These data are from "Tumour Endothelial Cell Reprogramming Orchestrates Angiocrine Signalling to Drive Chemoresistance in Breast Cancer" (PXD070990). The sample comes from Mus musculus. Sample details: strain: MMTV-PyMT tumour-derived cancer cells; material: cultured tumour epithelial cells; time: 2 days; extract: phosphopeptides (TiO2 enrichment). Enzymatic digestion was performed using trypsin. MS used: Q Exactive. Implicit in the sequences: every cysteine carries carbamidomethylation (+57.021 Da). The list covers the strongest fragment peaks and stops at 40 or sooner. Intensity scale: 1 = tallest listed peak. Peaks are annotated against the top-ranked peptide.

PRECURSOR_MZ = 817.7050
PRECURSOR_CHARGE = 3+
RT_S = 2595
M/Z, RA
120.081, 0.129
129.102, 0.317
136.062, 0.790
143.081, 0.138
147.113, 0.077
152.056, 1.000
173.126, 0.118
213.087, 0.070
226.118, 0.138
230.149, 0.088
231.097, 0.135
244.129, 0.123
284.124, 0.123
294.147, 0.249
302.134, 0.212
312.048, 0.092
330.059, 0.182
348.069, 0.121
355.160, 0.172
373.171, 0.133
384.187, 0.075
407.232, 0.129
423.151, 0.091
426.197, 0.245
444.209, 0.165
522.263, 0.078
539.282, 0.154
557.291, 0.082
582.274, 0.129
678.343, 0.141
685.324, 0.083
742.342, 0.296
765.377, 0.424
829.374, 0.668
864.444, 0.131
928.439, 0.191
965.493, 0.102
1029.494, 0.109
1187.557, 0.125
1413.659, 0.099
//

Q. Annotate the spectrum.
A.
y1 147.113
y2 294.147
y3 407.232
y4 522.263
y5 685.324
y6 742.342
y7 829.374
y8 928.439
y9 1029.494
y11 1187.557
y13 1413.659
b2 143.081
b3 244.129
b4 373.171
b5 444.209
b6 557.291
y1-H2O 129.102
y2-CH4SO 230.149
y6-CH4SO 678.343
y7-CH4SO 765.377
y8-CH4SO 864.444
y9-CH4SO 965.493
b3-H2O 226.118
b4-H2O 355.160
b5-H2O 426.197
b6-H2O 539.282
internal-TE-H2O 213.087
internal-TE 231.097
internal-PEG 284.124
internal-ATE 302.134
internal-SGYD 423.151

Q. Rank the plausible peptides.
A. {"AATEALGEKS(ph)PEGTTVSGYDIM(ox)K": 0.99}

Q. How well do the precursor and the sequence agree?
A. The expected m/z is 817.7047, making the error +0.3 ppm.

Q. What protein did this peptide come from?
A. Myosin phosphatase Rho-interacting protein (Mprip, P97434), residues 967 to 989.